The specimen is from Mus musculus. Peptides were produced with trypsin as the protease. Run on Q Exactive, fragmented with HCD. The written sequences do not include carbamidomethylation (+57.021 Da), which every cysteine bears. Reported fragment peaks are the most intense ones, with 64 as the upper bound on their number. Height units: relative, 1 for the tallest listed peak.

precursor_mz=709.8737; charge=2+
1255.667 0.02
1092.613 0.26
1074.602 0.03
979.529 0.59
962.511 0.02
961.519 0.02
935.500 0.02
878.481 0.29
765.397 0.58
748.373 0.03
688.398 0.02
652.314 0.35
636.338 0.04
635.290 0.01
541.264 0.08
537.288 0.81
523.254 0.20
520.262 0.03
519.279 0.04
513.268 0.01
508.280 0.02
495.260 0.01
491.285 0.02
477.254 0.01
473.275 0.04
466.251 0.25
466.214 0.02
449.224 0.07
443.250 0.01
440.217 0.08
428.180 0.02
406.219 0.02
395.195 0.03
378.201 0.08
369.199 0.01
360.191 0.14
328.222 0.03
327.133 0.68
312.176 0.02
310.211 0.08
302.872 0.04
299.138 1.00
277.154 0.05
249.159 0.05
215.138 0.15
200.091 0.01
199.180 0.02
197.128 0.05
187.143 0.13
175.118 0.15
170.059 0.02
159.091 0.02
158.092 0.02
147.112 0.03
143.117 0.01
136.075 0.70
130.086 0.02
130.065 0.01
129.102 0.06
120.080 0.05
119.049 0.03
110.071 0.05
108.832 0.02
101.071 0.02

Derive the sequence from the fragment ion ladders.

Since the precursor at m/z 709.8737 has charge 2+, its neutral mass is 1417.733 Da.

y series read C-terminus first; origin at water plus a proton (19.018):
y1 175.118: +156.100 = R
y2 312.176: +137.058 = H
y3 369.199: +57.023 = G
y4 466.251: +97.052 = P
y5 537.288: +71.037 = A
y6 652.314: +115.026 = D
y7 765.397: +113.083 = L/I
y8 878.481: +113.084 = L/I
y9 979.529: +101.048 = T
y10 1092.613: +113.084 = L/I
y11 1255.667: +163.054 = Y
From the last y ion up to MH+: 163.07 = Y

b ions: N-terminus first, starting mass one proton (1.007):
b2 327.133: +326.126 = possibly Y + Y
b3 440.217: +113.084 = L/I
b4 541.264: +101.047 = T

This spectrum was matched to YYITIIDAPGHR, which has a computed mass of 1417.735 Da. The ladders do not distinguish L from I.

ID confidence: very high
Peak assignments:
175.118 → y(1)
312.176 → y(2)
369.199 → y(3)
466.251 → y(4)
537.288 → y(5)
652.314 → y(6)
765.397 → y(7)
878.481 → y(8)
979.529 → y(9)
1092.613 → y(10)
1255.667 → y(11)
327.133 → b(2)
440.217 → b(3)
541.264 → b(4)
158.092 → y(1)-NH3
449.224 → y(4)-NH3
520.262 → y(5)-NH3
635.290 → y(6)-NH3
748.373 → y(7)-NH3
961.519 → y(9)-H2O
962.511 → y(9)-NH3
1074.602 → y(10)-H2O
523.254 → b(4)-H2O
636.338 → b(5)-H2O
299.138 → a(2)
513.268 → a(4)
187.143 → internal-IT-CO
197.128 → internal-IT-H2O
215.138 → internal-IT
249.159 → internal-YI-CO
277.154 → internal-YI
310.211 → internal-ITI-H2O
328.222 → internal-ITI
360.191 → internal-YIT-H2O
378.201 → internal-YIT
443.250 → internal-TIID
491.285 → internal-YITI
110.071 → immonium H
136.075 → immonium Y